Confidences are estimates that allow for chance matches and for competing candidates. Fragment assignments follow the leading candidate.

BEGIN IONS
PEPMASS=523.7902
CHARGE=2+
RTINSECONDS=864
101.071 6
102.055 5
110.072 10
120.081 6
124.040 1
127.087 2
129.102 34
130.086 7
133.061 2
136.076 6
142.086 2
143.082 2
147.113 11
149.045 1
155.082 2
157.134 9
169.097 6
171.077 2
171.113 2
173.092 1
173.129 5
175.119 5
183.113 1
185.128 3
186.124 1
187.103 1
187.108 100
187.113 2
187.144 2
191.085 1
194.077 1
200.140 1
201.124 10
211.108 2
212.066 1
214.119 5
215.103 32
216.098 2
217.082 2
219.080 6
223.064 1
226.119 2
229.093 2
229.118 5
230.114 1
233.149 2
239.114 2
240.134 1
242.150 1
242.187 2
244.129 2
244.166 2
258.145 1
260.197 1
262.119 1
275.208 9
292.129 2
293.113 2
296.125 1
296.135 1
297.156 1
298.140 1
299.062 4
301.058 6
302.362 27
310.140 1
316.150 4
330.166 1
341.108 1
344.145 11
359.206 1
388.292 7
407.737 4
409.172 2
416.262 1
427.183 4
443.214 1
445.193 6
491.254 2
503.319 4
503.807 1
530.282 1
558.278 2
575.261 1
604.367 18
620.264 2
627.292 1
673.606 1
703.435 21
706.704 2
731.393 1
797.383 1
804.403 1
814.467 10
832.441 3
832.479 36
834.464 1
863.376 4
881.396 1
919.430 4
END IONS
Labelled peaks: {"immonium E": 102.055, "y1-H2O": 129.102, "y1-NH3": 130.086, "y1": 147.113, "int VT-CO": 173.129, "int VT-H2O": 183.113, "a2": 187.108, "int VT": 201.124, "int VE-H2O": 211.108, "b2": 215.103, "int TD": 217.082, "int VE": 229.118, "int IK": 242.187, "y2": 275.208, "a3": 316.150, "int EVT": 330.166, "b3": 344.145, "y3": 388.292, "y7-H2O²⁺": 407.737, "b4": 443.214, "int EVTD": 445.193, "y4": 503.319, "y5": 604.367, "y6": 703.435, "y7-H2O": 814.467, "y7": 832.479}
Possible sequences: {"DVEVTDIKK": 0.99}
Modifications: none
Theoretical neutral mass: 1045.5655 Da
Matched intensity: 63%
Cleavages seen: 7 of 8
Peptide ends: one end was not made by the enzyme

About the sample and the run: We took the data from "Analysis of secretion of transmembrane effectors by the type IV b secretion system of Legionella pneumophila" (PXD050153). Sample source (organism): Legionella pneumophila. Proteins were cut into peptides with trypsin. Fragmentation by HCD; spectra measured on Q Exactive.